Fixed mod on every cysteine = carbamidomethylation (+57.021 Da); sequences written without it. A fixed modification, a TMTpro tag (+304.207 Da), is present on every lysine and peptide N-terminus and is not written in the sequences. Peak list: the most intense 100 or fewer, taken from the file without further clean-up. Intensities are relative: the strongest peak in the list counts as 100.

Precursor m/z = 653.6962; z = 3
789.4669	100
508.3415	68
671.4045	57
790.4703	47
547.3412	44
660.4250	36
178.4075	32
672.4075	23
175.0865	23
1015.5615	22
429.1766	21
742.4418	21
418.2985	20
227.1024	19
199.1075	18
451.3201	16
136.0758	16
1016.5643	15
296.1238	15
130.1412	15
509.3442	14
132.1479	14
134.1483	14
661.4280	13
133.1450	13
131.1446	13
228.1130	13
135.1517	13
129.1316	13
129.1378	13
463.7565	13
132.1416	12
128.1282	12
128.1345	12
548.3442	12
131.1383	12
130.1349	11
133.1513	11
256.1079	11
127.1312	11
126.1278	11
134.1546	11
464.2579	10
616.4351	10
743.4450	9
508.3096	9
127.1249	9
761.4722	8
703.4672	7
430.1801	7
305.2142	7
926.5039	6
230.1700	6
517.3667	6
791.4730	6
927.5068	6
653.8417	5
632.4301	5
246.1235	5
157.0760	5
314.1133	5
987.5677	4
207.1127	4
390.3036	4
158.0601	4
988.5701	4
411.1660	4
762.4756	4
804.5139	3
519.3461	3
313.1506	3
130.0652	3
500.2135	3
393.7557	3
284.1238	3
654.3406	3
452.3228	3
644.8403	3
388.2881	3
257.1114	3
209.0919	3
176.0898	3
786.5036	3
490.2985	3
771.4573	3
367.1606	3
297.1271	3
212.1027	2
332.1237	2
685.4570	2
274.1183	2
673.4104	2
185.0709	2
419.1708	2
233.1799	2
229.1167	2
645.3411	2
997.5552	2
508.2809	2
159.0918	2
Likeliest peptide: LEIEPEW(ox)AYGK
Posterior probability: 0.90
Calculated mass: 1958.0646 Da | Error: +1.1 ppm | Cleavages seen: 9 of 10 | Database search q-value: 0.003 | From protein: Peptidyl-prolyl cis-trans isomerase FKBP3 (FKBP3, Q00688) | Observed mass: 1958.067 Da | Order not shown by the fragments: P5-E6
Annotation: tag reporter at 126.13, tag reporter at 127.12, tag reporter at 127.13, tag reporter at 128.13, tag reporter at 128.13, tag reporter at 129.13, tag reporter at 129.14, tag reporter at 130.13, tag reporter at 130.14, tag reporter at 131.14, tag reporter at 131.14, tag reporter at 132.14, tag reporter at 132.15, tag reporter at 133.15, tag reporter at 133.15, tag reporter at 134.15, tag reporter at 134.15, tag reporter at 135.15, Imm-Y at 136.08, Imm-W at 159.09, int EP-CO at 199.11, int EP-H2O at 209.09, int EP at 227.10, int W(ox)A-CO at 246.12, int W(ox)A at 274.12, intact tag at 305.21, int EW(ox)-H2O at 314.11, int EW(ox) at 332.12, a1 at 390.30, int PEW(ox)-H2O at 411.17, b1 at 418.30, int PEW(ox) at 429.18, int PEW(ox) iso1 at 430.18, y1 at 451.32, y1 iso1 at 452.32, int PEW(ox)A at 500.21, y2 at 508.34, y2 iso1 at 509.34, a2 at 519.35, b2 at 547.34, b2 iso1 at 548.34, a3 at 632.43, b3 at 660.43, b3 iso1 at 661.43, y3 at 671.40, y3 iso1 at 672.41, y3 iso2 at 673.41, y4 at 742.44, y4 iso1 at 743.45, a4 at 761.47, a4 iso1 at 762.48, b4-H2O at 771.46, b4 at 789.47, b4 iso1 at 790.47, b4 iso2 at 791.47, a6 at 987.57, a6 iso1 at 988.57, b6-H2O at 997.56, b6 at 1015.56, b6 iso1 at 1016.56

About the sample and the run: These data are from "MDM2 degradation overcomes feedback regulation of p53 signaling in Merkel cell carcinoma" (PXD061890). Sample species: Homo sapiens. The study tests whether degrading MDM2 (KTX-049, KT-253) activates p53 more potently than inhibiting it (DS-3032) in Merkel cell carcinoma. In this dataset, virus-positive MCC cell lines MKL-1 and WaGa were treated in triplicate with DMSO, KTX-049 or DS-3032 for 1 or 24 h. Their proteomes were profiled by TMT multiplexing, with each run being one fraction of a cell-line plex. Proteins were proteolysed with trypsin. Fragmentation: HCD; instrument: Orbitrap Fusion Lumos.